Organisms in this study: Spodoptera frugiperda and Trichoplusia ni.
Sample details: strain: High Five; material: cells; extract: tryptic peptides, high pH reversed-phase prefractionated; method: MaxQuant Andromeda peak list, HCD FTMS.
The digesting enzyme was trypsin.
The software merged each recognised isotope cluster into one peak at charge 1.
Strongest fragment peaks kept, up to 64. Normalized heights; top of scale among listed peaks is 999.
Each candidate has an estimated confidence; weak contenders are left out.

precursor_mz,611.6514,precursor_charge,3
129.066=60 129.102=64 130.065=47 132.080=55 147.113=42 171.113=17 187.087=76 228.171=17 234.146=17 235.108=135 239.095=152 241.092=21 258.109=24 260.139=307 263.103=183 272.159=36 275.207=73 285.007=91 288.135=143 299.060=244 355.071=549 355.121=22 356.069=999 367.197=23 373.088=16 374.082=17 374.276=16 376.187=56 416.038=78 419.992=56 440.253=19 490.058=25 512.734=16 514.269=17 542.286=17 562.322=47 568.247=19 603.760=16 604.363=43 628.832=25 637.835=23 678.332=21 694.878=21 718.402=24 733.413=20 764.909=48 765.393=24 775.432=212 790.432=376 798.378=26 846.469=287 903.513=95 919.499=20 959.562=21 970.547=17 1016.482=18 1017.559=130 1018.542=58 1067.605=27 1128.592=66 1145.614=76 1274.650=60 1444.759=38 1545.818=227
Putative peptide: TWTGLEQNLGETEVKK
Reliability: near certain
PTMs: none
Chemical formula: C80H129N21O28
Calculated mass: 1831.9316 Da
Intensity explained: 33%
Bond coverage: 12 of 15
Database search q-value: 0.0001
From protein: 2-(3-amino-3-carboxypropyl)histidine synthase subunit 2 (LOC113496665, A0A7E5VTW6)
Taxon: Trichoplusia ni
Assignments:
129.066=60[unknown] 129.102=64[y1-18] 130.065=47[unknown] 132.080=55[unknown] 147.113=42[y1] 171.113=17[unknown] 187.087=76[unknown] 228.171=17[unknown] 234.146=17[unknown] 235.108=135[unknown] 239.095=152[unknown] 241.092=21[unknown] 258.109=24[unknown] 260.139=307[a2] 263.103=183[unknown] 272.159=36[internal-TGL] 275.207=73[y2] 285.007=91[unknown] 288.135=143[b2] 299.060=244[unknown] 355.071=549[unknown] 355.121=22[unknown] 356.069=999[unknown] 367.197=23[unknown] 373.088=16[unknown] 374.082=17[unknown] 374.276=16[y3] 376.187=56[unknown] 416.038=78[unknown] 419.992=56[unknown] 440.253=19[unknown] 490.058=25[unknown] 512.734=16[unknown] 514.269=17[unknown] 542.286=17[unknown] 562.322=47[unknown] 568.247=19[unknown] 603.760=16[unknown] 604.363=43[y5] 628.832=25[y11-18^2+] 637.835=23[y11^2+] 678.332=21[unknown] 694.878=21[unknown] 718.402=24[unknown] 733.413=20[y6] 764.909=48[y14-17^2+] 765.393=24[unknown] 775.432=212[unknown] 790.432=376[y7] 798.378=26[b7-18] 846.469=287[unknown] 903.513=95[y8] 919.499=20[unknown] 959.562=21[unknown] 970.547=17[unknown] 1016.482=18[unknown] 1017.559=130[y9] 1018.542=58[unknown] 1067.605=27[unknown] 1128.592=66[y10-17] 1145.614=76[y10] 1274.650=60[y11] 1444.759=38[y13] 1545.818=227[y14]